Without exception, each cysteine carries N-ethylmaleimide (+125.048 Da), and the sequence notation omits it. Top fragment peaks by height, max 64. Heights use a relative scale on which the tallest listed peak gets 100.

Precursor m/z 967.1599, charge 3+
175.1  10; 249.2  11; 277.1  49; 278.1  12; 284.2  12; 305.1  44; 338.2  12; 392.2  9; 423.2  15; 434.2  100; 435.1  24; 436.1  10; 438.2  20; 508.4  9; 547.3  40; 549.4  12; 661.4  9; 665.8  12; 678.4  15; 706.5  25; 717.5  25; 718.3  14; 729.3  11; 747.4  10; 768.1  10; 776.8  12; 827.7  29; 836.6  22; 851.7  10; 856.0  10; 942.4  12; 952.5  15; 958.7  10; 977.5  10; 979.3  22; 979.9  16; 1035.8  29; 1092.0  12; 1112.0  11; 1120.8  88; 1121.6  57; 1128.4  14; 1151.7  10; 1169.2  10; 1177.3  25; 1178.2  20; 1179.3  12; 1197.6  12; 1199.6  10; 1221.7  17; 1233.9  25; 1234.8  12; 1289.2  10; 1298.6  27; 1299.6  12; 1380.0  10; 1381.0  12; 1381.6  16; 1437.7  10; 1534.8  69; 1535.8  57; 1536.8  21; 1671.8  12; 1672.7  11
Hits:
* (ac)-VYELLGLLGEVHPSEMINNAENLFR [fairly high, 90%]
Modifications: acetylation on the N-terminus | Chemical formula: C130H203N33O40S | Precursor mass error: -0.2 ppm | Intensity explained: 60% | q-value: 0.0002 | From protein: DNA-dependent protein kinase catalytic subunit (PRKDC, P78527)
Fragment matches: 175.1 = y1, 277.1 = a2, 305.1 = b2, 434.2 = b3, 435.1 = b3 iso1, 547.3 = b4, 549.4 = y4, 678.4 = y5, 717.5 = b6, 718.3 = b6 iso1, 768.1 = y13++, 836.6 = y14++, 977.5 = y8, 979.3 = y17++, 1035.8 = y18++, 1092.0 = y19++, 1120.8 = y20++, 1177.3 = y21++, 1221.7 = y10, 1233.9 = y22++, 1298.6 = y23++, 1380.0 = y24++, 1437.7 = y12, 1534.8 = y13, 1535.8 = y13 iso1, 1671.8 = y14, 1672.7 = y14 iso1

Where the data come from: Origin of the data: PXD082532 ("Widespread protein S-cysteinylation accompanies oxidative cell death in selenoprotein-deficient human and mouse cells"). Organisms in this study: Homo sapiens and Mus musculus. Sample details: extract: in-gel tryptic digest. The protein sample was treated with trypsin for digestion. The spectra come from Orbitrap Fusion Lumos, and fragmentation was by HCD. Low-resolution MS/MS; allow 0.5 m/z on fragment masses.